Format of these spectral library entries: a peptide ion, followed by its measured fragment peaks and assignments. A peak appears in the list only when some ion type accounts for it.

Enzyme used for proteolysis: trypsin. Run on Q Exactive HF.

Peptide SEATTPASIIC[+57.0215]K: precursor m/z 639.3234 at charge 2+
102.0553/32 (immonium E)
129.1023/90 (y1-H2O)
130.0868/55 (y1-NH3)
147.1126/162 (y1)
155.0817/60 (internal AT-H2O)
169.0972/63 (internal PA)
173.0919/93 (internal AT)
173.1282/70 (internal SI-CO)
183.1124/65 (internal SI-H2O)
189.0869/565 (a2)
201.1229/162 (internal SI)
217.0817/1000 (b2)
238.1178/115 (internal PAS-H2O)
256.1292/205 (internal PAS)
270.1093/31 (b3-H2O)
274.1211/73 (internal IC[+57.0215])
288.1184/246 (b3)
289.1304/32 (y2-H2O)
307.1432/361 (y2)
369.2134/215 (internal PASI)
371.1526/135 (b4-H2O)
389.1674/57 (b4)
394.7209/153 (y7 2+)
420.2273/252 (y3)
436.2377/51 (y8-H2O 2+)
472.2053/107 (b5-H2O)
482.2988/117 (internal PASII)
533.3130/51 (y4)
620.3398/136 (y5)
691.3801/92 (y6)
788.4327/710 (y7)
889.4776/157 (y8)
990.5222/91 (y9)
1061.5607/122 (y10)
ID confidence: near certain

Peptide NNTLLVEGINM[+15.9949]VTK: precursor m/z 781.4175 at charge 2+
129.1021/194 (y1-H2O)
147.1123/178 (y1)
187.1440/50 (internal TL-CO)
197.1279/78 (internal TL-H2O)
198.0865/65 (internal NT-H2O)
201.1227/58 (internal VT)
212.0659/363 (b2-NH3)
215.1381/153 (internal TL)
216.0971/139 (internal NT)
229.0934/1000 (b2)
229.1168/57 (internal VE)
248.1599/193 (y2)
262.0839/48 (internal NM[+15.9949])
312.1285/897 (b3-H2O)
313.1138/163 (b3-NH3)
330.1399/623 (b3)
347.2283/69 (y3)
425.2118/320 (b4-H2O)
426.2032/199 (b4-NH3)
432.1872/62 (internal GINM[+15.9949])
443.2223/186 (b4)
494.2610/137 (y4)
544.3062/73 (y5-CH4SO)
556.3110/67 (b5)
608.3027/192 (y5)
778.4107/385 (y7)
843.4578/331 (y8-CH4SO)
907.4572/302 (y8)
942.5225/373 (y9-CH4SO)
1006.5228/350 (y9)
1055.6123/269 (y10-CH4SO)
1119.6145/261 (y10)
1168.6833/156 (y11-CH4SO)
1232.7000/68 (y11)
ID confidence: near certain